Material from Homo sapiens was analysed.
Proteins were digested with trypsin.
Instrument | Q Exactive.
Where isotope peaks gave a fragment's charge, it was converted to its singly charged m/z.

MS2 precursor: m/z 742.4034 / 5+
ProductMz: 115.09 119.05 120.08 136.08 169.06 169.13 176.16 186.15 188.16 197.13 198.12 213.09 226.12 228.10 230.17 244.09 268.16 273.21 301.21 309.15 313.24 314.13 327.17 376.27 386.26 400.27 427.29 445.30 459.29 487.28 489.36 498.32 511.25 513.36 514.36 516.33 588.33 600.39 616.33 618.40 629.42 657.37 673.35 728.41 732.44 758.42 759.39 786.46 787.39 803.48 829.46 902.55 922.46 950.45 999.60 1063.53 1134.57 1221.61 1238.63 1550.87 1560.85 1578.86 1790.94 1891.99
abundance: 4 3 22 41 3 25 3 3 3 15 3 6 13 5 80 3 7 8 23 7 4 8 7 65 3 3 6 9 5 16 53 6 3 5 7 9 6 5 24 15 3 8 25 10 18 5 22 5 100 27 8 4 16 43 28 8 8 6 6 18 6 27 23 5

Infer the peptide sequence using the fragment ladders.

Given a precursor m/z of 742.4034 and a charge of 5+, the neutral mass equals 3706.981 Da.

y ions read from the C-terminal end; the starting point is water plus a proton (19.018):
y1 376.27: +357.25 = K(+229.16)
y2 489.36: +113.09 = L/I
y3 618.40: +129.04 = E
y4 732.44: +114.04 = N
y5 803.48: +71.04 = A
y6 902.55: +99.07 = V
y7 999.60: +97.05 = P
Remaining mass between the last y ion and MH+: 2708.39 = an unassigned stretch

b fragments, read from the N-terminus, starting with one proton (1.007):
b1 301.21: +300.20 = A with the terminal +229.16
b2 487.28: +186.07 = W
b3 616.33: +129.05 = E
b4 673.35: +57.02 = G
b5 787.39: +114.04 = N
b6 950.45: +163.06 = Y
b7 1063.53: +113.08 = L/I
b8 1134.57: +71.04 = A
b9 1221.61: +87.04 = S
b10 1578.86: +357.25 = K(+229.16)
b12 1790.94: +212.08 = possibly D + P (order not shown)
b13 1891.99: +101.05 = T

b 1891.99 plus y 999.60 differs from the neutral mass plus two protons by 817.41 = an unassigned stretch

Sequence with mass gaps: (tmt)-AWEGNYLASK(tmt)[gap 212.08]T[gap 817.41]PVANELK(tmt). Read L as L or I.

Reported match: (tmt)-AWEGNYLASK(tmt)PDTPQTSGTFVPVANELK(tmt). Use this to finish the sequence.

- PD: calculated 212.080, observed 212.08
- PQTSGTFV: calculated 817.397, observed 817.41
Total: 3706.982 Da calculated, 3706.981 Da from the precursor.

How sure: almost certain, 99%
Fragment annotation: 120.08 imm. F, 136.08 imm. Y, 169.13 int(VP-CO), 197.13 int(VP), 198.12 int(PQ-CO), 213.09 int(PD), 226.12 int(PQ), 230.17 cleaved tag, 244.09 int(NE), 268.16 int(PVA), 273.21 a1+, 301.21 b1+, 309.15 int(TPQ-H2O), 314.13 int(PDT), 327.17 int(TPQ), 376.27 y1+, 427.29 int(SK(tmt)-H2O), 445.30 int(SK(tmt)), 459.29 a2+, 487.28 b2+, 489.36 y2+, 498.32 int(ASK(tmt)-H2O), 511.25 int(PVANE), 516.33 int(ASK(tmt)), 588.33 a3+, 600.39 y3-H2O+, 616.33 b3+, 618.40 y3+, 629.42 int(LASK(tmt)), 657.37 int(SK(tmt)PD), 673.35 b4+, 732.44 y4+, 759.39 a5+, 786.46 y5-NH3+, 787.39 b5+, 803.48 y5+, 829.46 b11-H2O++, 902.55 y6+, 922.46 a6+, 950.45 b6+, 999.60 y7+, 1063.53 b7+, 1134.57 b8+, 1221.61 b9+, 1550.87 a10+, 1560.85 b10-H2O+, 1578.86 b10+, 1790.94 b12+, 1891.99 b13+